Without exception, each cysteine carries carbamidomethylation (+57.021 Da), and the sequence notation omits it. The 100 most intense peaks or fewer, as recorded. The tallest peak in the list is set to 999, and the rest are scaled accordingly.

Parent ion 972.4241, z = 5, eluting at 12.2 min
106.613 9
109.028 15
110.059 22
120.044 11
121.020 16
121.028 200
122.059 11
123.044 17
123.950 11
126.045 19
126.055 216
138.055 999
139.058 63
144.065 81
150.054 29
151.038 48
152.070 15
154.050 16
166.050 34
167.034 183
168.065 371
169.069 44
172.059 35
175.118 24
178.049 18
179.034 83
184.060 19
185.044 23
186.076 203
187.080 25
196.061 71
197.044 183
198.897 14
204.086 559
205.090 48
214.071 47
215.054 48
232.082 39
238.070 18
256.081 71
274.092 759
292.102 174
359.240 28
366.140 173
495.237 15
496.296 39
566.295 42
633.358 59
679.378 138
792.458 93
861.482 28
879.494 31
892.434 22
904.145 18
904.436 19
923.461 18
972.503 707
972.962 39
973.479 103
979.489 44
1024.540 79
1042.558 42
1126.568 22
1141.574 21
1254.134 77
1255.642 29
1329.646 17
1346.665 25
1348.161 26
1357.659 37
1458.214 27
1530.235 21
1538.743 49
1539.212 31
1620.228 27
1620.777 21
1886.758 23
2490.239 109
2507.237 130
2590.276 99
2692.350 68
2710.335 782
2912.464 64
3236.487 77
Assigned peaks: 138.055 [HexNAc fragment], 139.058 [HexNAc fragment iso1], 144.065 [HexNAc fragment], 168.065 [HexNAc-2H2O], 169.069 [HexNAc-2H2O iso1], 175.118 [y1], 186.076 [HexNAc-H2O], 187.080 [HexNAc-H2O iso1], 204.086 [HexNAc], 205.090 [HexNAc iso1], 359.240 [y3], 366.140 [HexHexNAc], 496.296 [y4], 566.295 [b5], 633.358 [y5], 679.378 [b6], 792.458 [b7], 861.482 [b8-18], 879.494 [b8], 979.489 [y8], 1024.540 [b9-18], 1042.558 [b9], 1126.568 [y9], 1254.134 [Y0^2], 2710.335 [Y1]
Best match: VSLEHLLSYPQNFSCVHHALR, glycosylated (about 2351 Da of glycan, composition uncertain)
Match confidence: 90%

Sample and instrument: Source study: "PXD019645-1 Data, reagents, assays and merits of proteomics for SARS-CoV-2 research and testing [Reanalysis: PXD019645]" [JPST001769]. Proteins were proteolysed with trypsin. Run on Orbitrap Fusion Lumos.